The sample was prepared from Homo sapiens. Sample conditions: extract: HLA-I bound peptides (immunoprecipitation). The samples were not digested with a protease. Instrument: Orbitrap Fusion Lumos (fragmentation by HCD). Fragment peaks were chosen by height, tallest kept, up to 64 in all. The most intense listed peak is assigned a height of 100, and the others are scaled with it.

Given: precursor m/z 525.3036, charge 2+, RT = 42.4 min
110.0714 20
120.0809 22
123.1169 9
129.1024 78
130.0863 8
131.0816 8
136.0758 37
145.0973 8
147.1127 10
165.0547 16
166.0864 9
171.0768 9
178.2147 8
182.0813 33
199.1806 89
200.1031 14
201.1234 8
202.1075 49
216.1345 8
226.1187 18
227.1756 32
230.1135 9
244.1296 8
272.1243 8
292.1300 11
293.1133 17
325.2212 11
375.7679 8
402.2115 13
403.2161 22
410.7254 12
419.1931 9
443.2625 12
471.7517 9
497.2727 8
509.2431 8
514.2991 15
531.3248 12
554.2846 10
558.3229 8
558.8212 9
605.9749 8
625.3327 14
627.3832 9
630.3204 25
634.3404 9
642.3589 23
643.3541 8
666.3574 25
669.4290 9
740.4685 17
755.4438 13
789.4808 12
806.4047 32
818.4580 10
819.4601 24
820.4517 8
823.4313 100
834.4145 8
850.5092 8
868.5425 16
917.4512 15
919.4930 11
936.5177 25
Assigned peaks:
Imm-Y 136.0758
y1 182.0813
a2 199.1806
b2 227.1756
y2-H2O 292.1300
y2-NH3 293.1133
y7-H2O++ 403.2161
int SKVQ 443.2625
b6 669.4290
b7 740.4685
y7-NH3 806.4047
y7 823.4313
b8-H2O 850.5092
y8-NH3 919.4930
y8 936.5177
Putative peptide: ILSKVQAQY (confidence 0.99)
Molecular formula: C48H80N12O14 | Precursor mass error: +0.9 ppm | Intensity explained: 40% | From protein: Histamine N-methyltransferase (HNMT, P50135) | Organism: Homo sapiens | Observed mass: 1048.593 Da